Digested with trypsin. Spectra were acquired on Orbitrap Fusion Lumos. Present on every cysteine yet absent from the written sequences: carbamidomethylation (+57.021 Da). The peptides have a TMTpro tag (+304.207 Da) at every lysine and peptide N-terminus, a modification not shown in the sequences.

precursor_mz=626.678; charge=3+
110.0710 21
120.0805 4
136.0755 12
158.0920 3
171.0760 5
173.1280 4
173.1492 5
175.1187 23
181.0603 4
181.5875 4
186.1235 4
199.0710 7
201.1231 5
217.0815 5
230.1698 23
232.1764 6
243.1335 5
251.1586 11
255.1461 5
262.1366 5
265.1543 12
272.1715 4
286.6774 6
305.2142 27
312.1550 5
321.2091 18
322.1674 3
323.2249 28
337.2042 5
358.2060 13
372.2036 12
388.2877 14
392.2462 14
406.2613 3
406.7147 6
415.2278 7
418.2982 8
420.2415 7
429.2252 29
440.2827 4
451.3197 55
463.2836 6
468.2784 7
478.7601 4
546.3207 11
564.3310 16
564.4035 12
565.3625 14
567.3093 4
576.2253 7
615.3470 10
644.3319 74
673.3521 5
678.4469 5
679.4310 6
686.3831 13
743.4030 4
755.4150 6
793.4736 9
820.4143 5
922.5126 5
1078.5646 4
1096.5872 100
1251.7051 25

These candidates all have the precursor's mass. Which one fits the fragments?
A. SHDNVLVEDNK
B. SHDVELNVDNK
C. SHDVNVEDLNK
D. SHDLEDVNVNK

C, SHDVNVEDLNK.

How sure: 99%
Peak annotations: 451.3197 [y1+]; 565.3625 [y2+]; 678.4469 [y3+]; 793.4736 [y4+]; 922.5126 [y5+]; 392.2462 [b1+]; 265.1543 [b2++]; 644.3319 [b3+]; 743.4030 [b4+]; 372.2036 [b4++]; 429.2252 [b5++]; 478.7601 [b6++]; 110.0710 [imm(H)]; 305.2142 [cleaved tag]